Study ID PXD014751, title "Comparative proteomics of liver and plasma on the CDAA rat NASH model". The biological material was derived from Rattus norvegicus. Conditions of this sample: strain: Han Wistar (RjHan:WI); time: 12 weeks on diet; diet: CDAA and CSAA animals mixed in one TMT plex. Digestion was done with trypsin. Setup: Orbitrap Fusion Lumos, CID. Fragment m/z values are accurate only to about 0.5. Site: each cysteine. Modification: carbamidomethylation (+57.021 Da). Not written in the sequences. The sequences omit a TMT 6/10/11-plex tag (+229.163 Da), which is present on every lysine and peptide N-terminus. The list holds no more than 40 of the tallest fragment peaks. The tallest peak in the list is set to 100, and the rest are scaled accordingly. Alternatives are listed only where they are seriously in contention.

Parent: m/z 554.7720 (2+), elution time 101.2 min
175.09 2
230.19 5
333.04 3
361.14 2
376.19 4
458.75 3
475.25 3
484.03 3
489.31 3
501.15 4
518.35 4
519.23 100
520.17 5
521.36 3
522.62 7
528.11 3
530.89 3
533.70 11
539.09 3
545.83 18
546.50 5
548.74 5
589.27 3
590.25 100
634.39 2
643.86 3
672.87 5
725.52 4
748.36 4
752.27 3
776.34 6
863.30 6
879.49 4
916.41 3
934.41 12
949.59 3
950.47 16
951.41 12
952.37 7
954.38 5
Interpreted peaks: 175.09 y1 | 361.14 b1 | 475.25 b2 | 501.15 y4-H2O | 519.23 y4 | 520.17 y4 13C | 545.83 precursor-H2O++ | 590.25 b3 | 634.39 y5 | 776.34 b4 | 863.30 b5 | 916.41 b6-H2O | 934.41 b6
Rank 1: MNDWSAR
ID confidence: 0.99
Other candidates: none close
PTMs: only the fixed ones; Monoisotopic mass: 1107.5334 Da; Mass error: -3.6 ppm; Intensity explained: 66%; From protein: Fumarylacetoacetase (Fah, P25093); Taxon: Rattus norvegicus; Observed mass: 1107.529 Da; Peptide ends: one end was not made by the enzyme; Residues whose order the peaks leave open: none